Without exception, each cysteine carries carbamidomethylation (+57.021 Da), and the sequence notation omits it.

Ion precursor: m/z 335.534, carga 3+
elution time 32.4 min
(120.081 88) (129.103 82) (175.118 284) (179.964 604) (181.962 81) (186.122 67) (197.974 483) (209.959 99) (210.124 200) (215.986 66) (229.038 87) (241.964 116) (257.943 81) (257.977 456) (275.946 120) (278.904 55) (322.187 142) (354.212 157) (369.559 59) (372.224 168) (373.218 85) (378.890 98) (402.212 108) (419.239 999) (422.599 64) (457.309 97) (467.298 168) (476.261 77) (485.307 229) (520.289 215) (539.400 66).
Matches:
* KAATITPFR | confident, 99%
Mods: none | Monoisotopic mass: 1003.5815 Da | Explained intensity: 48% | Bonds covered: 5 of 8 | Protein match: NAD(P) transhydrogenase, mitochondrial (NNT, Q13423) | Protein positions: 462-470 | Protein's organism: Homo sapiens | Neutral mass: 1003.580 Da | Order not fixed by the main ion series: K1-T4
Annotated peaks: immonium F at 120.08, y1+ at 175.12, y3++ at 210.12, y2+ at 322.19, b4-H2O+ at 354.21, b4+ at 372.22, y3-NH3+ at 402.21, y3+ at 419.24, b5-H2O+ at 467.30, b5+ at 485.31, y4+ at 520.29

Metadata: Sample species: Homo sapiens. Digest: Lys-N. The fragmentation method was HCD, and the measurements were made on Orbitrap Eclipse.